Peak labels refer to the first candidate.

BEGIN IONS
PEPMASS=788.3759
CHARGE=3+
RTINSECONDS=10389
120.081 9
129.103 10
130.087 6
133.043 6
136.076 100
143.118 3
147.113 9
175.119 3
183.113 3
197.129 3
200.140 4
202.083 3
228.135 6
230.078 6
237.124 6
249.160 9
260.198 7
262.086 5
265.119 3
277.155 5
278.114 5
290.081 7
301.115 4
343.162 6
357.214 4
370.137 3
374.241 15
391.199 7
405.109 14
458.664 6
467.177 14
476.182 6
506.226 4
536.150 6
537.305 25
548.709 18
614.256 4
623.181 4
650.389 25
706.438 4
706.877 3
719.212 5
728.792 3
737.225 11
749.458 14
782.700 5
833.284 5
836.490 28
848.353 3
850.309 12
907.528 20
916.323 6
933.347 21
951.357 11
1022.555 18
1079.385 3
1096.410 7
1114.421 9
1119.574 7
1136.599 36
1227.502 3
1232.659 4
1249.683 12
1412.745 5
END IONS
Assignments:
129.103: y1-H2O
130.087: y1-NH3
133.043: a1
136.076: imm(Y)
147.113: y1
200.140: int. NL-CO
202.083: int. SN
228.135: int. NL
230.078: int. ND
237.124: int. TY-CO
249.160: int. YL-CO
260.198: y2
262.086: a2
265.119: int. TY
277.155: int. YL
278.114: int. YN
290.081: b2
301.115: int. NDA
343.162: int. LND
357.214: y3-NH3
374.241: y3
391.199: int. YLN
405.109: b3
506.226: int. YLND
536.150: b4
537.305: y4
623.181: b5
650.389: y5
706.877: y12(2+)
719.212: b6-H2O
737.225: b6
749.458: y6
782.700: prec-NH3(3+)
833.284: b7-NH3
836.490: y7
850.309: b7
907.528: y8
933.347: b8-H2O
951.357: b8
1022.555: y9
1096.410: b9-H2O
1114.421: b9
1119.574: y10-NH3
1136.599: y10
1227.502: b10
1232.659: y11-NH3
1249.683: y11
1412.745: y12
Candidates, best first:
  C(cam)EDMSNLTYLNDASVLYNLK | 0.99
Formula: C101H159N25O36S2
Calculated monoisotopic mass: 2362.0821 Da
Intensity explained: 86%
Bonds covered: 18 of 19
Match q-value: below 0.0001
Neutral mass: 2362.106 Da
Residues the ladder does not order: C1-E2

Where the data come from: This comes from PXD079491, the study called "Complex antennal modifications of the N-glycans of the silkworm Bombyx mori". The sample analysed here came from Bombyx mori. Sample conditions: extract: HILIC glycopeptide enrichment, trypsin in-solution digest. For digestion, trypsin was used. Fragmentation was carried out by HCD, with Q Exactive HF as the instrument.